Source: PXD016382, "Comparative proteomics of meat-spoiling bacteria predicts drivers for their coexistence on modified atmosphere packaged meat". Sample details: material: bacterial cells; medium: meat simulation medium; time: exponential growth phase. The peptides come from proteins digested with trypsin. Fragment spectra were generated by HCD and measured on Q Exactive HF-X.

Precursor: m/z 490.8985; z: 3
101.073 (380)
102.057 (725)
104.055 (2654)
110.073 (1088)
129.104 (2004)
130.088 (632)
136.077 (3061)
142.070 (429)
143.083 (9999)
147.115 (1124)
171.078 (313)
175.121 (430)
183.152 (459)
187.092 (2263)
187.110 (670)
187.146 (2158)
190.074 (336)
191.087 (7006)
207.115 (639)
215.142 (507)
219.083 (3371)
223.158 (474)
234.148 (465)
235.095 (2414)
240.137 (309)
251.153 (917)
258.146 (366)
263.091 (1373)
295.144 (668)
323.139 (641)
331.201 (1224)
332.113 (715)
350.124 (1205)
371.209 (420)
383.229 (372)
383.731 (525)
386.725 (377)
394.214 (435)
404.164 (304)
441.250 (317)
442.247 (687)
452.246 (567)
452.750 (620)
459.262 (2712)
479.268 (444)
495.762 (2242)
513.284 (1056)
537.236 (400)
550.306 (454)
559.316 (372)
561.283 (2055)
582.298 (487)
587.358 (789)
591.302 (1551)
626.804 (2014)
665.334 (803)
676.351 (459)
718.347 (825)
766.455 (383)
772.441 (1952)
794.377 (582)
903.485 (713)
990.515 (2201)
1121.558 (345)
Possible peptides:
- SMMMSMGQKPSQK | 99%
Molecular formula: C58H103N17O19S4
Theoretical neutral mass: 1469.6499 Da
Neutral mass: 1469.674 Da
Ions assigned: [(101.07, "immonium Q"), (104.06, "immonium M"), (129.10, "y1-H2O"), (130.09, "y1-NH3"), (147.12, "y1"), (191.09, "a2"), (219.08, "b2"), (235.10, "internal MM-CO"), (258.15, "y2-NH3"), (263.09, "internal MM"), (332.11, "b3-H2O"), (350.12, "b3"), (386.73, "y7++"), (404.16, "internal SMGQ"), (441.25, "y4-H2O"), (452.25, "y8++"), (452.75, "y8++ 13C"), (459.26, "y4"), (495.76, "y9++"), (561.28, "y10++"), (587.36, "y5"), (626.80, "y11++"), (772.44, "y7"), (903.49, "y8"), (990.52, "y9"), (1121.56, "y10")]